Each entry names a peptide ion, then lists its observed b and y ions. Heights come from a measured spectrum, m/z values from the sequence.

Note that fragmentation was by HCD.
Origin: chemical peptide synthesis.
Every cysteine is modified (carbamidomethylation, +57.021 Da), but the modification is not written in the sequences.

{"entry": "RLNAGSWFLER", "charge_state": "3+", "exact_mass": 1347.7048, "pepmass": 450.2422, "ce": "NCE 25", "peak_mz": [175.119, 209.126, 228.140, 256.651, 270.192, 282.661, 300.167, 304.162, 375.700, 384.235, 393.206, 417.246, 455.272, 512.294, 564.314, 599.326, 750.393, 785.405, 837.425, 932.474], "height": [1000, 300, 300, 300, 100, 1400, 300, 2200, 700, 1100, 200, 7900, 1100, 3101, 10000, 5801, 1801, 3000, 600, 400], "annotation": ["y1", "y3++", "b4++", "b5++", "b2", "y4++", "b6++", "y2", "y5++", "b3", "b7++", "y3", "b4", "b5", "y4", "b6", "y5", "b7", "y6", "b8"]}

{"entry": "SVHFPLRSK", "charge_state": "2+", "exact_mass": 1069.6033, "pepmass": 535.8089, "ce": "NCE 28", "peak_mz": [147.113, 187.108, 234.145, 324.167, 374.229, 390.246, 419.240, 442.759, 471.235, 492.293, 600.383, 747.451, 837.473, 884.510], "height": [400, 200, 100, 5601, 100, 200, 200, 10000, 1801, 400, 9902, 6401, 100, 1400], "annotation": ["y1", "b2", "y2", "b3", "y6++", "y3", "b7++", "y7++", "b4", "y8++", "y5", "y6", "b7", "y7"]}

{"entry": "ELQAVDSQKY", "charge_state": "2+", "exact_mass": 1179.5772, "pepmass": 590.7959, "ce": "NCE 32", "peak_mz": [182.081, 243.134, 310.176, 371.193, 438.235, 525.267, 526.275, 640.294, 739.362, 810.399, 938.458], "height": [2727, 1818, 6968, 2424, 606, 3789, 606, 8638, 5908, 10000, 2576], "annotation": ["y1", "b2", "y2", "b3", "y3", "y4", "y9++", "y5", "y6", "y7", "y8"]}

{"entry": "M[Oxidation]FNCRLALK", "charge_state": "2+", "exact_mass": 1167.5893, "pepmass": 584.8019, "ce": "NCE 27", "peak_mz": [147.113, 260.197, 295.111, 331.234, 419.689, 437.750, 455.207, 725.286, 760.450, 874.493, 909.407, 1022.491], "height": [7998, 5498, 1100, 800, 3301, 600, 5200, 700, 900, 4900, 7202, 10000], "annotation": ["y1", "y2", "b2", "y3", "b6++", "y7++", "b7++", "b5", "y6", "y7", "b7", "b8"]}

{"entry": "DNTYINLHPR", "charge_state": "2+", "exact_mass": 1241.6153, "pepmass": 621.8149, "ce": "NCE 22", "peak_mz": [175.119, 230.077, 272.172, 331.125, 375.224, 409.231, 456.756, 494.188, 507.280, 522.315, 564.301, 607.272, 636.358, 721.315, 749.442, 834.399, 912.505, 971.458, 1013.553, 1068.511], "height": [500, 2900, 10000, 3799, 200, 4800, 2100, 2700, 4399, 1600, 3999, 1700, 8198, 600, 7500, 1801, 4700, 5200, 1700, 200], "annotation": ["y1", "b2", "y2", "b3", "y6++", "y3", "y7++", "b4", "y8++", "y4", "y9++", "b5", "y5", "b6", "y6", "b7", "y7", "b8", "y8", "b9"]}

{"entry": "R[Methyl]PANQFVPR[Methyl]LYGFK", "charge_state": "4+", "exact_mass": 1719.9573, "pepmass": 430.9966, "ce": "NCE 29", "peak_mz": [147.113, 227.132, 268.177, 291.161, 294.181, 298.845, 339.214, 351.203, 364.696, 447.763, 453.257, 497.298, 514.266, 570.832, 581.315, 627.350, 634.861, 728.384, 894.520], "height": [1700, 700, 2500, 700, 800, 200, 2700, 500, 200, 10000, 2900, 3899, 200, 3000, 2200, 600, 100, 600, 1500], "annotation": ["y1", "b4++", "b2", "b5++", "y2", "y7+++", "b3", "y3", "b6++", "y7++", "b4", "y8++", "y4", "y9++", "b5", "y5", "y10++", "b6", "y7"]}

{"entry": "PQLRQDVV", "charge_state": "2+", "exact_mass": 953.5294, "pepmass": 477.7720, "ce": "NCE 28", "peak_mz": [118.086, 217.155, 226.119, 312.185, 339.203, 369.698, 419.233, 495.304, 616.341, 623.362, 729.425, 738.389, 837.458, 857.484], "height": [700, 300, 1300, 200, 200, 10000, 2600, 200, 500, 100, 2400, 1899, 1200, 1899], "annotation": ["y1", "y2", "b2", "b5++", "b3", "b6++", "b7++", "b4", "y5", "b5", "y6", "b6", "b7", "y7"]}

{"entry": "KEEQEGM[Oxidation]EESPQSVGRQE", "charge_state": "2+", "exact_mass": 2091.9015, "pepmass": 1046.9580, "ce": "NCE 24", "peak_mz": [258.145, 387.187, 432.220, 489.242, 515.246, 588.310, 644.289, 675.342, 701.310, 848.345, 900.453, 909.402, 918.389, 973.431, 977.388, 982.911, 987.485, 1106.431, 1116.528, 1193.463, 1245.571, 1418.574, 1449.627], "height": [667, 2000, 667, 10000, 667, 2000, 4666, 3999, 667, 1333, 9331, 3333, 2000, 6001, 2000, 3999, 7334, 3999, 2666, 3333, 1333, 667, 1333], "annotation": ["b2", "b3", "y3", "y4", "b4", "y5", "b5", "y6", "b6", "b7", "y8", "b16++", "y16++", "b17++", "b8", "y17++", "y9", "b9", "y10", "b10", "y11", "b12", "y13"]}

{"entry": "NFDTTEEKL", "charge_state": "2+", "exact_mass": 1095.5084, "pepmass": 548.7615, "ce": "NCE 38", "peak_mz": [132.102, 260.197, 262.119, 377.146, 389.239, 478.193, 518.282, 619.330, 720.377, 835.404, 982.473], "height": [1200, 10000, 3301, 1200, 3601, 200, 2000, 2500, 2500, 3201, 400], "annotation": ["y1", "y2", "b2", "b3", "y3", "b4", "y4", "y5", "y6", "y7", "y8"]}

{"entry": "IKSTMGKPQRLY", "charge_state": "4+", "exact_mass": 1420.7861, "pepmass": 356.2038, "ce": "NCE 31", "peak_mz": [182.081, 242.186, 295.165, 329.218, 338.692, 365.199, 402.740, 430.266, 431.251, 436.908, 451.266, 486.271, 496.771, 547.295, 579.325, 590.811, 676.378, 804.473, 861.494, 992.535], "height": [600, 300, 100, 100, 4099, 300, 500, 200, 1600, 500, 500, 100, 1000, 600, 1000, 1400, 10000, 200, 800, 200], "annotation": ["y1", "b2", "y2", "b3", "y5++", "y9+++", "y6++", "b4", "y7++", "y11+++", "y3", "b9++", "y8++", "y9++", "y4", "y10++", "y5", "y6", "y7", "y8"]}